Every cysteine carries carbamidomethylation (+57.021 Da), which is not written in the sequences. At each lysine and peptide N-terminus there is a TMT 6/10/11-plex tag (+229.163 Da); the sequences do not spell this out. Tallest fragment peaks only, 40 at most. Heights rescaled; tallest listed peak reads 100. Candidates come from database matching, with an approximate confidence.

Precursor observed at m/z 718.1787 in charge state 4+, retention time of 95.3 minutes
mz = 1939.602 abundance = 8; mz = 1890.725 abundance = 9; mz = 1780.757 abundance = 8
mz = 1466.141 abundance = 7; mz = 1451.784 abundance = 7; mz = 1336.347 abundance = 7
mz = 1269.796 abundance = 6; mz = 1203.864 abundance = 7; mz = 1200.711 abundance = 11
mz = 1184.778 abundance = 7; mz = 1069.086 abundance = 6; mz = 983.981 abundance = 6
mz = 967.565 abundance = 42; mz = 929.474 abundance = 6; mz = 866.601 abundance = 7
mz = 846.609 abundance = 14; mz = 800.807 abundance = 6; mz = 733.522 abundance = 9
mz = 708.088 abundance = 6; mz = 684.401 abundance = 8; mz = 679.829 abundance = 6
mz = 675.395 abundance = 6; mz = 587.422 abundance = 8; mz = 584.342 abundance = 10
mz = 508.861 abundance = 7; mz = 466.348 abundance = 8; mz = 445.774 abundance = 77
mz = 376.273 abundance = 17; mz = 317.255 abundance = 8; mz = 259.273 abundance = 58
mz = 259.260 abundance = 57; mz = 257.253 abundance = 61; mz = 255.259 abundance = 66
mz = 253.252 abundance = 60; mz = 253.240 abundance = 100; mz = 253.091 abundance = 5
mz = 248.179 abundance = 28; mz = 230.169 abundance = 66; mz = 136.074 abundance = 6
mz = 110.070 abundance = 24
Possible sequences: {"KQHDISVTFSHDGLLKK": "secure"}
Calculated monoisotopic mass: 2868.6997 Da
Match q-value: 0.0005
Precursor neutral mass: 2868.686 Da
Residues the ladder does not order: Q2-D4, I5-S6, V7-T8, F9-D12, G13-L14
Ion assignments:
230.17  cleaved tag
967.57  b4
110.07  imm. H
376.27  y1
846.61  y3
584.34  b6(2+)
733.52  y2
684.40  b8(2+)
587.42  b1
508.86  y5(2+)
675.40  b8-H2O(2+)
1069.09  b15(2+)

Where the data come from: The sample under study is from Mytilus galloprovincialis. Conditions of this sample: material: oocytes; multiplexed conditions: seawater control, DMSO 1.5 M, ethylene glycol 1.5 M, each cryoprotectant with flash freezing or monitored slow freezing; fraction: 7. The peptides result from digestion with trypsin. MS used: LTQ Orbitrap Elite.